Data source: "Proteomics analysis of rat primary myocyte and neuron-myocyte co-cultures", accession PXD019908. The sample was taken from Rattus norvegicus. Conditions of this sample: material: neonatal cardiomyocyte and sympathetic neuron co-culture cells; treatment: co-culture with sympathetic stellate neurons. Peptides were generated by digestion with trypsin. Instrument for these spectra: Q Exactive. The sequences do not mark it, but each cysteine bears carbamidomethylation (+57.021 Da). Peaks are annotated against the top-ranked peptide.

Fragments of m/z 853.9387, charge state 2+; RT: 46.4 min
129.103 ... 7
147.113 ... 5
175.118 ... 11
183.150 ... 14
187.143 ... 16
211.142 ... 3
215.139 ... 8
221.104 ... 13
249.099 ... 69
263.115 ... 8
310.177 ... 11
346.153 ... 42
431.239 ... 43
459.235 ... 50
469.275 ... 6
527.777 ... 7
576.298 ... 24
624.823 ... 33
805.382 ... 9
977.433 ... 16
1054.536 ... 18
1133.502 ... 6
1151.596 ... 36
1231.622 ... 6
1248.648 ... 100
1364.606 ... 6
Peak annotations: 175.118 (y1) | 1054.536 (y9) | 527.777 (y9(2+)) | 1151.596 (y10) | 576.298 (y10(2+)) | 1248.648 (y11) | 624.823 (y11(2+)) | 249.099 (b2) | 346.153 (b3) | 459.235 (b4) | 1231.622 (y11-17) | 221.104 (a2) | 431.239 (a4) | 183.150 (int. PL-28) | 211.142 (int. PL)
Likeliest peptide: (-17.03)-QHPLPPPAQNQNQVR (highly likely, 90%)
Chemical formula: C74H115N25O22
Monoisotopic mass: 1705.8649 Da
Share of listed intensity explained: 83%
Bonds covered: 6 of 14
Protein's organism: Rattus norvegicus
Measured neutral mass: 1705.863 Da
Stretches of unproven order: Q1-H2, P7-V14